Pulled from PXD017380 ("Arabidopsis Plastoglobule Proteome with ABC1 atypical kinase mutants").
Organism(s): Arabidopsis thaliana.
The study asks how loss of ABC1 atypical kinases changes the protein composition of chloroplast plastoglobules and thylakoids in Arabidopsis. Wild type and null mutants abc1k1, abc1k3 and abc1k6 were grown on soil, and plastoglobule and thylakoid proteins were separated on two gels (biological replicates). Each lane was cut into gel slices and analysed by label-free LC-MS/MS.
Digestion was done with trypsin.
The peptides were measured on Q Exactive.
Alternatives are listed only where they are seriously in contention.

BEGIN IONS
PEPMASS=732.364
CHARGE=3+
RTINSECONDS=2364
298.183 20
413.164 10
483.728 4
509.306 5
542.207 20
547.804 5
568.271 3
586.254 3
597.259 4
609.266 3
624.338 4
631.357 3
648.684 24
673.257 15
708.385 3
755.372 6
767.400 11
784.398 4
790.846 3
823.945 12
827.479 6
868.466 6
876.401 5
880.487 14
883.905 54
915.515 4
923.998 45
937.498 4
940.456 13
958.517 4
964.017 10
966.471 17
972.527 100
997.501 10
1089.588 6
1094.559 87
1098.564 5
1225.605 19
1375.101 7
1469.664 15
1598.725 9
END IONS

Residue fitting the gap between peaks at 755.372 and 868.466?
Difference 113.094, in line with leucine or isoleucine (L/I) (residue mass 113.084).

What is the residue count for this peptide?
Length: 19 residues.

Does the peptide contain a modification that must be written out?
Nope.

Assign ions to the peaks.
y4 (509.31); y5 +D (624.34); y6 +M (755.37); y7 +I (868.47); y8 +E (997.50); y9 +P (1094.56); y10 +M (1225.61); y12 +DE (1469.66); y13 +E (1598.73); y15^2 +PA (883.91); y16^2 +L (940.46); y13-18^2 (790.85); b7-18 (708.39); int(PAEDE) (542.21); int(PEIMD) (586.25); int(PAEDEM) (673.26)

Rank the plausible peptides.
TTILPAEDEMPEIMDSFKK (0.99)